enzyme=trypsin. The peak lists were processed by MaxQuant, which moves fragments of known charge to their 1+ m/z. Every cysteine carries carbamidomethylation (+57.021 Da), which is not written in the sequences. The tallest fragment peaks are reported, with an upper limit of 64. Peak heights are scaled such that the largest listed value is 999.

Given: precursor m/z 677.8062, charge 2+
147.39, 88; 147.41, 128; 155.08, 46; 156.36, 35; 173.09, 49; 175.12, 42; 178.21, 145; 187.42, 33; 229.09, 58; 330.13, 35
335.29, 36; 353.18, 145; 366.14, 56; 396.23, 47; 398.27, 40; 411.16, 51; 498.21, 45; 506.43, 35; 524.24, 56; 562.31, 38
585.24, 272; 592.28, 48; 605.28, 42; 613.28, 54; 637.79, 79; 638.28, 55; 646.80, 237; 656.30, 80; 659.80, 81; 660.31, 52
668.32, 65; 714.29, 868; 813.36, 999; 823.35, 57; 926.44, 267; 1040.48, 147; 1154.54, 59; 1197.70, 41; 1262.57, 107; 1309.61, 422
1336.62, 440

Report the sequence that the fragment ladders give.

Given a precursor m/z of 677.8062 and a charge of 2+, the neutral mass equals 1353.598 Da.

Take water plus a proton (19.018) as the start and read the y series from the C-terminus:
y1 175.12: +156.10 = R
y3 498.21: +323.09 = maybe C(+57.02) + Y; order not shown
y4 585.24: +87.03 = S
y5 714.29: +129.05 = E
y6 813.36: +99.07 = V
y7 926.44: +113.08 = L/I
y8 1040.48: +114.04 = N
y9 1154.54: +114.06 = N
Step from the final y ion to the whole peptide (MH+): 200.07 = maybe A + E; order not shown

Combined: [gap 200.07]NNLVES[gap 323.09]R. These steps give only the mass of each gap. L is written for L/I.

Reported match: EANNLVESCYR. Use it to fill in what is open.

EA accounts for the 200.07 gap (calc. 200.080).
C[Carbamidomethyl]Y accounts for the 323.09 gap (calc. 323.094).
Peptide mass: 1353.598 Da (calculated).

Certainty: 99%
What each peak is: y6 813.36, y5 714.29, y4 585.24, y7 926.44, y8 1040.48, y9 1154.54, NN internal 229.09, b5-H2O 524.24, y10(2+) 613.28, a2 173.09, y3 498.21, y1 175.12